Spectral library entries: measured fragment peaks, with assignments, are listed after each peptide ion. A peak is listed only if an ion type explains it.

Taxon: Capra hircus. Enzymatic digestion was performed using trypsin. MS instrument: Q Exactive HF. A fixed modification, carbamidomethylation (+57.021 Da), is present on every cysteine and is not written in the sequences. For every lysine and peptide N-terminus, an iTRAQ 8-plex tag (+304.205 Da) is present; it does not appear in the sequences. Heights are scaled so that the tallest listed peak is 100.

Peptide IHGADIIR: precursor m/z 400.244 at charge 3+
101.071 3 [internal GA-CO]
110.071 100 [imm H]
112.087 2 [imm R-NH3]
129.065 2 [internal GA]
158.093 3 [y1-NH3]
167.092 2 [internal HG-CO]
175.119 18 [y1]
195.088 4 [internal HG]
199.180 2 [internal II-CO]
227.173 1 [internal II]
244.093 8 [internal GAD]
271.176 5 [y2-NH3]
278.178 3 [b2 2+]
288.204 2 [y2]
306.691 4 [b3 2+]
342.208 1 [b4 2+]
357.177 4 [internal GADI]
381.151 3 [internal HGAD]
384.261 1 [y3-NH3]
390.296 5 [a1]
391.220 4 [y7 2+]
418.293 19 [b1]
516.315 4 [y4]
587.349 3 [y5]
644.372 21 [y6]
781.427 2 [y7]
Reliability: 0.99

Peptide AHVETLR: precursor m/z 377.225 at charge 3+
110.071 100 [imm H]
112.087 2 [imm R-NH3]
158.093 5 [y1-NH3]
175.119 17 [y1]
187.144 5 [internal TL-CO]
201.124 2 [internal VE-CO]
209.140 4 [internal HV-CO]
213.087 2 [internal ET-H2O]
215.139 2 [internal TL]
229.118 4 [internal VE]
231.098 2 [internal ET]
237.135 2 [internal HV]
257.156 9 [b2 2+]
271.177 5 [y2-NH3]
288.203 2 [y2]
312.155 2 [internal VET-H2O]
330.166 3 [internal VET]
348.251 5 [a1]
372.224 2 [y3-NH3]
389.251 8 [y3]
485.311 4 [a2]
500.283 5 [y4-H2O]
501.271 2 [y4-NH3]
513.305 5 [b2]
518.293 16 [y4]
617.361 16 [y5]
754.425 1 [y6]
Reliability: 0.99